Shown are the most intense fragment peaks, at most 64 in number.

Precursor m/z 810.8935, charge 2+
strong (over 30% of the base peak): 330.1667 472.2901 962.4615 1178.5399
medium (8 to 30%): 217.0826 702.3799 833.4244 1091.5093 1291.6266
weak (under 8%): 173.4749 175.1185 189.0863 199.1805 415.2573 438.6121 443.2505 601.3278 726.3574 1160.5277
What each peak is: 175.1185: y1 +R; 472.2901: y4 +PLS; 601.3278: y5 +E; 702.3799: y6 +T; 833.4244: y7 +M; 962.4615: y8 +E; 1091.5093: y9 +E; 1178.5399: y10 +S; 1291.6266: y11 +I; 217.0826: b2 +TD; 330.1667: b3 +L; 443.2505: b4 +I; 1160.5277: y10-H2O; 189.0863: a2; 415.2573: a4
What it could be:
#1 TDLISEEMTEPLSR, 0.99
Mods: none
Formula: C67H113N17O27S
Calculated mass: 1619.7713 Da
Precursor mass error: +0.7 ppm
Bond coverage: 10 of 13
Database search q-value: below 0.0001
Protein match: Putative metallo-hydrolase (FEAC_03050, A0A0D8FXE0)
Protein positions: 143-156
Order not fixed by the main ion series: T1-D2, P11-S13

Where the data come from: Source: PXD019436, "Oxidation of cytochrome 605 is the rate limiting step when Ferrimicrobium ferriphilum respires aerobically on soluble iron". The sample is from Ferrimicrobium acidiphilum DSM 19497. Experimental condition: strain: DSM 19497; material: cells. Enzymatic digestion was performed using trypsin. The instrument was Orbitrap Fusion, and the fragmentation method was HCD.